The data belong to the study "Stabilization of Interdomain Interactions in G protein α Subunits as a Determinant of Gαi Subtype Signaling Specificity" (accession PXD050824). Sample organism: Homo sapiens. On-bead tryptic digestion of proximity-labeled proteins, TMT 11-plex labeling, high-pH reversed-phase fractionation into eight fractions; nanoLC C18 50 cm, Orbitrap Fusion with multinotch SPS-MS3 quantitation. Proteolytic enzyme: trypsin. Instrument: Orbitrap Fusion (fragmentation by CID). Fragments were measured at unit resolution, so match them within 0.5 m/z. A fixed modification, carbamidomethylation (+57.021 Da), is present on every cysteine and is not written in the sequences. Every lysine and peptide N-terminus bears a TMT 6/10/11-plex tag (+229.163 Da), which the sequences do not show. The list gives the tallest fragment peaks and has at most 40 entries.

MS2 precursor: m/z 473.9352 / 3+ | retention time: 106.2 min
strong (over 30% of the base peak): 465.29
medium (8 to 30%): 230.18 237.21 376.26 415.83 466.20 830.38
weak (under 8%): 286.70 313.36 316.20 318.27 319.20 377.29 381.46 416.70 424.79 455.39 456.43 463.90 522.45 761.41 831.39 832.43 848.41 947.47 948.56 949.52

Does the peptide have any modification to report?
No, there is none to report.

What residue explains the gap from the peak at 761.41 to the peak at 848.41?
The gap amounts to 87.00; the matching residue is serine (S) at residue mass 87.03.

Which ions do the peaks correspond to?
b7-H2O^2+ (465.29), b6-H2O (830.38), y1 (376.26), y2^2+ (237.21), b6-H2O^2+ (415.83), b7 (947.47), y2-H2O (455.39), b6 (848.41), b6-H2O M+1 (831.39), b7 M+1 (948.56), b6^2+ (424.79), b5^2+ (381.46), y1 M+1 (377.29), b5 (761.41), y2-H2O M+1 (456.43)

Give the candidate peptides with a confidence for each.
GDMDISVPK [near certain, 99%]

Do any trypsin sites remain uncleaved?
No, none.

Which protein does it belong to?
Neuroblast differentiation-associated protein AHNAK (AHNAK, Q09666), residues 4535 to 4543.

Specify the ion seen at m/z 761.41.
m/z 761.41 = b5; the first 5 residues (GDMDI), charge 1+.

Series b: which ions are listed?
b5, b6 and b7.